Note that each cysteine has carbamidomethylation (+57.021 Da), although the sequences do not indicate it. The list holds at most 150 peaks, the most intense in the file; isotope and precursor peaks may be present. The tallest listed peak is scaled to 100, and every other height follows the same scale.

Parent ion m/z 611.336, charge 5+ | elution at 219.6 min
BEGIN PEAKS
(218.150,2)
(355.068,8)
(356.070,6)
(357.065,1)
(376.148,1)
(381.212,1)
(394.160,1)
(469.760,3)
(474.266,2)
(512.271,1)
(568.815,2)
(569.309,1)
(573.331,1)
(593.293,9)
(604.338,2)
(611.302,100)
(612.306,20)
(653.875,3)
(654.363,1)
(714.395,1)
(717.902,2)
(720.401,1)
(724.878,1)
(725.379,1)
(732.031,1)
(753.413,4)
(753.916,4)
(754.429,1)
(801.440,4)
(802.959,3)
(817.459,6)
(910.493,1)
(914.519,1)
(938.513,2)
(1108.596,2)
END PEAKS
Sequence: MKSHIIDLPTPGSAVAQVVGHISPEDLLK (prob. 0.90)
Modifications: none
Molecular formula: C136H226N36O41S
Intensity explained: 18%
From protein: Peptidase (ydcP, Q88H64)
Location: 631-659
Measured neutral mass: 3051.644 Da
Stretches of unproven order: M1-L8, P9-T10, G12-A14, G20-H21, P24-K29
Matched peaks:
b8(2+) 469.760
b10(2+) 568.815
y11(2+) 604.338
y12(2+) 653.875
y6 714.395
y13(2+) 717.902
b14(2+) 724.878
b14(2+) iso1 725.379
y14(2+) 753.413
y14(2+) iso1 753.916
y7 801.440
y15(2+) 802.959
y18(2+) 910.493
y8 914.519
b8 938.513
y10 1108.596

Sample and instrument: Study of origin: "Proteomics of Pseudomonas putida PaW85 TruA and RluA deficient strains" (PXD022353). Species: Pseudomonas putida KT2440. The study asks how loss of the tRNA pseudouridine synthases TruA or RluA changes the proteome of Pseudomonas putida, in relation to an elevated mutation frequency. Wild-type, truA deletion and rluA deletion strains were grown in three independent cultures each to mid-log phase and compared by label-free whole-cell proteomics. Recorded for this sample: strain: PaW85 (KT2440 isogenic); material: whole cells; genotype: truA deletion; medium: M9 glucose + casamino acids; time: mid-log phase. Proteins were cut into peptides with trypsin. Mass spectrometer: LTQ Orbitrap XL.